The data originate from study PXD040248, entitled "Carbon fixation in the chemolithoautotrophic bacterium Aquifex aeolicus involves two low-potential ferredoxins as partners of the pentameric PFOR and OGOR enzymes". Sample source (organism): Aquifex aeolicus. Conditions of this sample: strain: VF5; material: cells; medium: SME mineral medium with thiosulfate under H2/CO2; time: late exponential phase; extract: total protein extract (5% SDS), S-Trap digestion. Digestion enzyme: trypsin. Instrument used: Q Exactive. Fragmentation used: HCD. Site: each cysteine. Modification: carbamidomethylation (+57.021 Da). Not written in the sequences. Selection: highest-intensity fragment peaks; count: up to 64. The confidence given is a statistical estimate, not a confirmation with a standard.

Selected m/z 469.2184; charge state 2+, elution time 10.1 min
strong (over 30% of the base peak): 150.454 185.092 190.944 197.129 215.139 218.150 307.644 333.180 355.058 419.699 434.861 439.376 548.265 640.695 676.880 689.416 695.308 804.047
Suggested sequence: EIM[+15.9949]NTDAK, 99%
Mods: oxidation on M3
Monoisotopic mass: 936.4222 Da
Precursor mass error: -0.0 ppm
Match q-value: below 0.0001
Source protein: 1,4-alpha-glucan branching enzyme GlgB (glgB, O66936)
Position in protein: 580-587
Protein's organism: Aquifex aeolicus
Assigned peaks: a2 = 215.139, y2 = 218.150, y3 = 333.180, y5 = 548.265, y6 = 695.308